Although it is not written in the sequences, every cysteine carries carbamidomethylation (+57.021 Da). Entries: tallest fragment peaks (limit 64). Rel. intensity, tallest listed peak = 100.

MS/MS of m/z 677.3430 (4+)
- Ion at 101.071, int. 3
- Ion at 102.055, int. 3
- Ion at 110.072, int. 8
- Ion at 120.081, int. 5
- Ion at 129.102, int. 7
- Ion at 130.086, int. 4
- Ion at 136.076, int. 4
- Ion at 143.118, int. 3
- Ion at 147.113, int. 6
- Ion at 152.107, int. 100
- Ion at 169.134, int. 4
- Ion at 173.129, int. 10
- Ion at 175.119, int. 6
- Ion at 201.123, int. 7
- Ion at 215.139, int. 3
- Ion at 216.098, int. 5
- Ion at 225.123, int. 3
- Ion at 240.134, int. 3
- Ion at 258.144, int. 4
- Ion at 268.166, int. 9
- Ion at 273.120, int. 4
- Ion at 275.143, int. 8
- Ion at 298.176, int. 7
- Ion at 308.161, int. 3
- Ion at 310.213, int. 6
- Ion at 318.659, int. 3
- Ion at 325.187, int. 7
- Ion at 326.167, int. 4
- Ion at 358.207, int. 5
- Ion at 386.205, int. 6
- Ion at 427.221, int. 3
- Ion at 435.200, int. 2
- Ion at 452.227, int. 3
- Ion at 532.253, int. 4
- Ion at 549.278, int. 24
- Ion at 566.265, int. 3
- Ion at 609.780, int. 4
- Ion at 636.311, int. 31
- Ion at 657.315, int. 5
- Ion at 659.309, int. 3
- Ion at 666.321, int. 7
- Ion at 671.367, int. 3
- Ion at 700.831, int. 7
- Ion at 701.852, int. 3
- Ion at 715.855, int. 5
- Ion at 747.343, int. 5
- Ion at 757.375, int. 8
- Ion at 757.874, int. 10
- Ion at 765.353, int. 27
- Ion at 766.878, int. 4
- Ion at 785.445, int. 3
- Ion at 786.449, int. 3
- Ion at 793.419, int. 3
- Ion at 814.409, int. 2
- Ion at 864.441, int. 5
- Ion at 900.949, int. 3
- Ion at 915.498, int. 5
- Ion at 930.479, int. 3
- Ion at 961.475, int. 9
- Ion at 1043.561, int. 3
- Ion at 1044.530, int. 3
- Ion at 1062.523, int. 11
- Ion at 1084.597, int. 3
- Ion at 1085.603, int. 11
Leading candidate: ISGAGIQESHVHDVTITK[+68.0262]ESPNYR
Probability: 99%
PTMs: crotonylation on K18
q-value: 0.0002
Peak assignments:
101.07  immonium Q
102.06  immonium E
110.07  immonium H
136.08  immonium Y
173.13  a2
175.12  y1
201.12  b2
215.14  int. TI
216.10  int. SGA
240.13  b3-H2O
258.14  b3
273.12  int. SGAG
275.14  y4 2+
298.18  int. TK[+68.0262]
318.66  y5 2+
358.21  a5
386.21  b5
427.22  int. TK[+68.0262]E
435.20  y3-NH3
452.23  y3
532.25  y4-NH3
549.28  y4
636.31  y5
657.32  b13-H2O 2+
666.32  b13 2+
715.86  b14 2+
747.34  y6-H2O
757.38  b15-H2O 2+
757.87  b15-H2O 2+ isotope
765.35  y6
814.41  y13 2+
864.44  b17-H2O 2+
961.48  y7
1062.52  y8

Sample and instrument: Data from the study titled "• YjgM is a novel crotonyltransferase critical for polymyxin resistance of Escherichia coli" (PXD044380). Species sampled: Escherichia coli. Whole-cell protein digested with trypsin; crotonyl-lysine peptides enriched with anti-crotonyl resin; nanoLC on a 15 cm C18 column with a 40 min gradient; NSI Q Exactive Plus MS/MS. Experimental condition: material: whole-cell protein; genotype: wild type; extract: crotonyl-lysine peptide enrichment. The digest was prepared with trypsin. The fragments were produced by HCD.